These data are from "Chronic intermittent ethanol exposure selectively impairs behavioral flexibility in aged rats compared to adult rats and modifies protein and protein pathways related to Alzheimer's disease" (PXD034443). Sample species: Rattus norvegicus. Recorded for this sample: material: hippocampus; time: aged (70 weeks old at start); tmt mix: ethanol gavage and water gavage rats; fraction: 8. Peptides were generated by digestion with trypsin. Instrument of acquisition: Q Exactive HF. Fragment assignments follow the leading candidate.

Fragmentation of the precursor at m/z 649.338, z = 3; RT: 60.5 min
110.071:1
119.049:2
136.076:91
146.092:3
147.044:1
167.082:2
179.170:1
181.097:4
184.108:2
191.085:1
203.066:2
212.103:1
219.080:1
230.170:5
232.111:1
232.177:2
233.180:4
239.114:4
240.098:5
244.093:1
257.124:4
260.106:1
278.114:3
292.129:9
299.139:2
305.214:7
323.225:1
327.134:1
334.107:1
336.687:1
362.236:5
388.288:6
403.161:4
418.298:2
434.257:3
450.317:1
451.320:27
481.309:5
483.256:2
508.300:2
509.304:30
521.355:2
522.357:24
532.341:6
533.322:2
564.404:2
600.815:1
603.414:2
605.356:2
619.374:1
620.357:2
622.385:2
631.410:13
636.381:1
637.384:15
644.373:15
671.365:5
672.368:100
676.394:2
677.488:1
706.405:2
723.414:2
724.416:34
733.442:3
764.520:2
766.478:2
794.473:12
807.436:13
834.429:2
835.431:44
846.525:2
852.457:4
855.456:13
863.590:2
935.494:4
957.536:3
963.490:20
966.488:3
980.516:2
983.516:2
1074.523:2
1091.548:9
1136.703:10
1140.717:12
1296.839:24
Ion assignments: 136.076: imm. Y, 191.085: int. MS-CO, 203.066: int. SD, 219.080: int. MS, 232.111: int. QM-CO, 257.124: int. QQ, 260.106: int. QM, 292.129: int. YQ, 299.139: int. YY-CO, 305.214: tag ion, 327.134: int. YY, 334.107: int. MSD, 362.236: b1, 451.320: y1, 481.309: a2, 483.256: y6-H2O++, 509.304: b2, 522.357: y2, 619.374: y3-H2O, 620.357: y3-NH3, 637.384: y3, 644.373: a3, 672.368: b3, 706.405: y4-H2O, 724.416: y4, 807.436: a4, 835.431: b4, 855.456: y5, 935.494: a5, 963.490: b5, 966.488: y6-NH3, 983.516: y6, 1074.523: b6-NH3, 1091.548: b6
Assignment: [+304.2071]-GFYYQQMSDAK[+304.2071], probability 99%
Calculated monoisotopic mass: 1944.9901 Da; Source protein: Solute carrier family 7, member 14 (Slc7a14, D3ZSU3); Residues: 728-738; Order not shown by the fragments: none